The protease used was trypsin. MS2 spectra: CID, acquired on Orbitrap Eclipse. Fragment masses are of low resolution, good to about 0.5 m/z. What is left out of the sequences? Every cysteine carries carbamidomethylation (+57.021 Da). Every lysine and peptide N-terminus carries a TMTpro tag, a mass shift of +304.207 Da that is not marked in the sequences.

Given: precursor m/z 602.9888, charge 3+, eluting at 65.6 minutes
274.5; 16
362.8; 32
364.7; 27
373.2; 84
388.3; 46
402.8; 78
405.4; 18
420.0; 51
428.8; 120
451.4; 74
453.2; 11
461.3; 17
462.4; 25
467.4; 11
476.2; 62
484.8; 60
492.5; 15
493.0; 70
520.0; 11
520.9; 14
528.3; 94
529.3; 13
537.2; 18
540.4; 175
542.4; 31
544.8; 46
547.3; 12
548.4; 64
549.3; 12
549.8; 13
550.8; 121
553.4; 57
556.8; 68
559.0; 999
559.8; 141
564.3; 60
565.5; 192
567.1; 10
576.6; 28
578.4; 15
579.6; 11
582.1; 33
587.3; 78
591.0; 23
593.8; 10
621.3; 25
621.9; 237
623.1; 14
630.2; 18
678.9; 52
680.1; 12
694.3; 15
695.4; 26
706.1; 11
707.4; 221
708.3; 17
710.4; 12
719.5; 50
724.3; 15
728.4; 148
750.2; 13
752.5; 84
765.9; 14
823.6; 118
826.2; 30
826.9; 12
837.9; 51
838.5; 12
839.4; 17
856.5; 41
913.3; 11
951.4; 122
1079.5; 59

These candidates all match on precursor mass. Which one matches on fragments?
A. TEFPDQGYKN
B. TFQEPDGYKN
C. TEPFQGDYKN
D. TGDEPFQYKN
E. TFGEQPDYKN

Choice D, TGDEPFQYKN. Match counts for b and y ions: 6 for A, 6 for B, 5 for C, 11 for D and 6 for E.

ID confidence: 99%
Peak assignments: y2 at 565.5; y3 at 728.4; y3^2+ at 364.7; y4 at 856.5; y4^2+ at 428.8; y6^2+ at 550.8; b4 at 707.4; b5^2+ at 402.8; b6 at 951.4; b6^2+ at 476.2; b7 at 1079.5; b7^2+ at 540.4; b8^2+ at 621.9; b9^2+ at 837.9; b9^3+ at 559.0; y2-17 at 548.4; y2-17 isotope at 549.3; b4 isotope at 708.3